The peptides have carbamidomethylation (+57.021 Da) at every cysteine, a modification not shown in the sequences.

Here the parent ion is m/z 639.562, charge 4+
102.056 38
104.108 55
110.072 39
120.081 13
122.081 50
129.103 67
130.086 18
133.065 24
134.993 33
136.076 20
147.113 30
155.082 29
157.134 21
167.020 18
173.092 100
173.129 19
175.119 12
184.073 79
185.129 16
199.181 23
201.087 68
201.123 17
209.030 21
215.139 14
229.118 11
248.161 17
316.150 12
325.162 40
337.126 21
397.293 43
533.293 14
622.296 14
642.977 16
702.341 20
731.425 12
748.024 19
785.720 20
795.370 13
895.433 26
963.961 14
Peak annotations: y1 +K = 147.11, y2 +T = 248.16, y5 +SPT = 533.29, y13 2+ = 702.34, y15 2+ +AD = 795.37, y17 2+ +SL = 895.43, y18 2+ +H = 963.96, y18 3+ = 642.98, y21 3+ +DSL = 748.02, y22 3+ +I = 785.72, b2 +AE = 201.09, y1-H2O = 129.10, y1-NH3 = 130.09, y6-NH3 2+ = 316.15, a2 = 173.09, immonium E = 102.06, immonium H = 110.07
Leading candidate: AEIDSLHSLADGLNEADRDSPTTK
How sure: 0.90
Modified residues: none
Molecular formula: C105H171N31O43
Calculated monoisotopic mass: 2554.2147 Da
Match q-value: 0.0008
Observed mass: 2554.219 Da
Order not shown by the fragments: A1-E2, D4-L6, S8-L9, A10-D11, G12-D19, S20-T22

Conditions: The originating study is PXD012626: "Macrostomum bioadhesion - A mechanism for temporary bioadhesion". The biological source of the sample is Macrostomum lignano. Footprint, tail tissue or PNA pull-down proteins reduced (DTT), alkylated (iodoacetamide), digested with trypsin, chymotrypsin, V8, LysC or LysN, ZipTip C18 cleanup; nano-HPLC C18 column coupled to Q Exactive. Peptides were produced with trypsin as the protease. Instrument: Q Exactive (fragmentation by HCD).